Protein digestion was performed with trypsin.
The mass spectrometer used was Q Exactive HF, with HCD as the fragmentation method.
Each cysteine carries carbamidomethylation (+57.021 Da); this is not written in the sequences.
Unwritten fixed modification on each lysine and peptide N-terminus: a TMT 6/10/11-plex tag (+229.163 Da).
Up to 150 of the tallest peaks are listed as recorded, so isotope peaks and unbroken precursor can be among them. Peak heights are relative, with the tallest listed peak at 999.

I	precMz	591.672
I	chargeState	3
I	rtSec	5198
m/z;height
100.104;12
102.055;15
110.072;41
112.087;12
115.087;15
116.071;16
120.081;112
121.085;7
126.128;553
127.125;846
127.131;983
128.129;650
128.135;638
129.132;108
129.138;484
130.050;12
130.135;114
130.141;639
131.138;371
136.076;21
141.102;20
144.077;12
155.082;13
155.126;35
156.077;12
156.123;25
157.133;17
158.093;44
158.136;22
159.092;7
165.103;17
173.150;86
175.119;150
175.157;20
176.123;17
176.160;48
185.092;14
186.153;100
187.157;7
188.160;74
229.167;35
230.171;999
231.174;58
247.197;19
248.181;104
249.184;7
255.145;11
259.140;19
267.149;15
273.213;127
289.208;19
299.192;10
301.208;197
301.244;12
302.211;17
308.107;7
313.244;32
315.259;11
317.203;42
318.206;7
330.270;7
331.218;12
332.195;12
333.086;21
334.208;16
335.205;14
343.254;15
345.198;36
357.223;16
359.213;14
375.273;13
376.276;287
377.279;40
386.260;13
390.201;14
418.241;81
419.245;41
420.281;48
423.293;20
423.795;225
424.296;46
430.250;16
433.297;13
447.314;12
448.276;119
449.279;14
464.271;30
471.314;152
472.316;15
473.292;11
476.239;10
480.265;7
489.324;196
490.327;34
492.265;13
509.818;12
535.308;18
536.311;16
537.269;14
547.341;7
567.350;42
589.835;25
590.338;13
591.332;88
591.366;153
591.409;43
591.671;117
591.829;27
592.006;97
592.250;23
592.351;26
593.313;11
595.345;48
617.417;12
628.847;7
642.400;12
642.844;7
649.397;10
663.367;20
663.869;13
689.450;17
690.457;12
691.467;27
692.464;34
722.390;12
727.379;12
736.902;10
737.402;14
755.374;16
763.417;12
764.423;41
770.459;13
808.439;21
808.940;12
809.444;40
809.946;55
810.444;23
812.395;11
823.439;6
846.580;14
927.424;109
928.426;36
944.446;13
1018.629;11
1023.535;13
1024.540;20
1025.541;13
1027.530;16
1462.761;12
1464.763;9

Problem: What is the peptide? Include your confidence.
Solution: AFFCGDKP[Oxidation]K (confidence 90%)

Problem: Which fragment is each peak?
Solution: 120.08 -> imm. F | 121.09 -> imm. F 13C | 126.13 -> tag reporter | 127.13 -> tag reporter | 127.13 -> tag reporter | 128.13 -> tag reporter | 128.14 -> tag reporter | 129.13 -> tag reporter | 129.14 -> tag reporter | 130.14 -> tag reporter | 130.14 -> tag reporter | 131.14 -> tag reporter | 230.17 -> tag ion | 231.17 -> tag ion 13C | 273.21 -> a1 | 301.21 -> b1 | 302.21 -> b1 13C | 333.09 -> int. CGD | 376.28 -> y1 | 377.28 -> y1 13C | 420.28 -> a2 | 423.80 -> y3^2 | 424.30 -> y3^2 13C | 448.28 -> b2 | 449.28 -> b2 13C | 471.31 -> y2-H2O | 472.32 -> y2-H2O 13C | 489.32 -> y2 | 490.33 -> y2 13C | 509.82 -> y5^2 | 567.35 -> a3 | 589.84 -> y6^2 | 590.34 -> y6^2 13C | 591.67 -> precursor^3 | 592.01 -> precursor^3 13C | 595.35 -> b3 | 642.84 -> b7^2 | 663.37 -> y7^2 | 663.87 -> y7^2 13C | 727.38 -> a4 | 736.90 -> y8^2 | 737.40 -> y8^2 13C | 755.37 -> b4 | 812.40 -> b5 | 846.58 -> y3 | 927.42 -> b6 | 928.43 -> b6 13C | 1018.63 -> y5

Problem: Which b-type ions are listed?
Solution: b1, b2, b3, b4, b5, b6 and b7.

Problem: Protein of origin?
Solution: Mitochondrial carrier protein (EMIHUDRAFT_437063, R1BUP9), residues 106 to 114.